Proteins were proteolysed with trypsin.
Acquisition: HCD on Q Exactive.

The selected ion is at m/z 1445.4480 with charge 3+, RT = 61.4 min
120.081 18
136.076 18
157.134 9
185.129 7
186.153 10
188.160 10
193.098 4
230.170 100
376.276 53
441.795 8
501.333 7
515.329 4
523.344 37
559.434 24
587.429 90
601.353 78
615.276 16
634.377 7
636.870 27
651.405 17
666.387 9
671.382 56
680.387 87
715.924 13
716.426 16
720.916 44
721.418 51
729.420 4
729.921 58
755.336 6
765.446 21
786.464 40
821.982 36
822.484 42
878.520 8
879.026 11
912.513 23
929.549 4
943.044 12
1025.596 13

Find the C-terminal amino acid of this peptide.
K, lysine.

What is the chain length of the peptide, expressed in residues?
Length: 33 residues.

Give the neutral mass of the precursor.
The calculation (m/z − 1.00728) × 3 returns 4333.322 Da.

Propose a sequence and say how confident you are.
[+229.1629]-K[+229.1629]PPTFGDASVIALELLNSGYEFDEGSIIFNQFK[+229.1629]
P(correct): 99%

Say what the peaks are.
120.081 (immonium F) | 136.076 (immonium Y) | 157.134 (int IA-CO) | 185.129 (int IA) | 230.170 (cleaved tag) | 376.276 (y1) | 441.795 (b4++) | 515.329 (b5++) | 523.344 (y2) | 559.434 (a1) | 587.429 (b1) | 601.353 (b7++) | 615.276 (int PPTFGD) | 634.377 (y3-NH3) | 636.870 (b8++) | 651.405 (y3) | 671.382 (b9-H2O++) | 680.387 (b9++) | 720.916 (b10-H2O++) | 721.418 (b10-H2O++ M+1) | 729.921 (b10++) | 765.446 (y4) | 786.464 (b11++) | 821.982 (b12++) | 822.484 (b12++ M+1) | 878.520 (b13++) | 879.026 (b13++ M+1) | 912.513 (y5) | 943.044 (b14++) | 1025.596 (y6)